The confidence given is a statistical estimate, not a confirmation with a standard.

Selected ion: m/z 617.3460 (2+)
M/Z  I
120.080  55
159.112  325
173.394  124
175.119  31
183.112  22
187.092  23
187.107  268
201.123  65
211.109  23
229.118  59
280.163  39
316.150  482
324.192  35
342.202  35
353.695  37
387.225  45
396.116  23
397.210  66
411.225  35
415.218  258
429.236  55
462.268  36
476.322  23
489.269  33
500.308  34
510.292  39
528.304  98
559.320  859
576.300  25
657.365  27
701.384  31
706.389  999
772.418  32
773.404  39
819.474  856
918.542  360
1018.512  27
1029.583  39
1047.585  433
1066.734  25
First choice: SVEVLFPSLSR
How sure: 99%
Runners-up: none close
PTMs: none
Theoretical neutral mass: 1232.6765 Da
Bonds covered: 7 of 10
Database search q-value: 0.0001
Species: Ferrimicrobium acidiphilum
Observed mass: 1232.677 Da
Stretches of unproven order: S1-V2, S8-S10
Ions assigned: 120.080 = imm(F); 159.112 = a2+; 175.119 = y1+; 183.112 = internal SL-H2O; 187.107 = b2+; 201.123 = internal SL; 211.109 = internal VE-H2O; 229.118 = internal VE; 280.163 = y5++; 316.150 = b3+; 324.192 = internal EVL-H2O; 342.202 = internal EVL; 353.695 = y6++; 387.225 = a4+; 397.210 = b4-H2O+; 415.218 = b4+; 462.268 = y4+; 489.269 = internal EVLF; 500.308 = a5+; 510.292 = b5-H2O+; 528.304 = b5+; 559.320 = y5+; 657.365 = b6-H2O+; 706.389 = y6+; 772.418 = b7+; 819.474 = y7+; 918.542 = y8+; 1047.585 = y9+

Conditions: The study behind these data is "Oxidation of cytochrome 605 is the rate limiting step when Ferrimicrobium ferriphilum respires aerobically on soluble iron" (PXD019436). This sample is of Ferrimicrobium acidiphilum DSM 19497 origin. Sample details: run type: fraction series; strain: DSM 19497; material: cells; fraction: basic reverse phase fraction 02. The protein sample was treated with trypsin for digestion. Mass spectrometer Orbitrap Fusion, fragmentation HCD.